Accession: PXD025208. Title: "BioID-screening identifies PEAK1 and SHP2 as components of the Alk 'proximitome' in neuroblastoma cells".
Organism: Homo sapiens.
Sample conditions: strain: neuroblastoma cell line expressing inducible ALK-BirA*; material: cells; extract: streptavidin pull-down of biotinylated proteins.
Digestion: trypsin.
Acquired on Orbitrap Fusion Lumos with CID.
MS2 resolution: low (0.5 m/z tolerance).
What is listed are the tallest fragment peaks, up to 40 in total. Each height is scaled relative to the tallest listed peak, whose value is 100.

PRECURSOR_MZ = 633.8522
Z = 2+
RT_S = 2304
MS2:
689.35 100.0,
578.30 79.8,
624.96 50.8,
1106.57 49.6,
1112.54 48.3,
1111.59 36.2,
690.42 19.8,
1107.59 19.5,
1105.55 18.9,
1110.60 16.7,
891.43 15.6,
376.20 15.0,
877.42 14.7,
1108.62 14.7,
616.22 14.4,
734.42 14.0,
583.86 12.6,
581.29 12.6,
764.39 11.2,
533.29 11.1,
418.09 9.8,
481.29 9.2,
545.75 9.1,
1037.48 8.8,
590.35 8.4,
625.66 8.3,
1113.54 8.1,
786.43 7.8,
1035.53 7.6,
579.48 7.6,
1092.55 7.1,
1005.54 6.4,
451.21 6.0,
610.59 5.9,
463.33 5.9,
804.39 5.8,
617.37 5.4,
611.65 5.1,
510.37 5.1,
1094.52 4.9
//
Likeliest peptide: (+304.21)-ASN(+0.98)SVLQSR [0.99]
Calculated monoisotopic mass: 1265.6900 Da
Precursor error: -0.1 ppm
Intensity explained: 48%
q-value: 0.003
Taxon: Homo sapiens
Observed mass: 1265.690 Da
Assigned peaks: 689.35 is y6, 578.30 is b3, 624.96 is precursor-H2O^2+, 690.42 is y6 M+1, 891.43 is y8, 376.20 is b1, 877.42 is b6, 764.39 is b5, 786.43 is y7-H2O, 579.48 is b3 M+1, 1092.55 is b8, 1005.54 is b7, 463.33 is b2, 804.39 is y7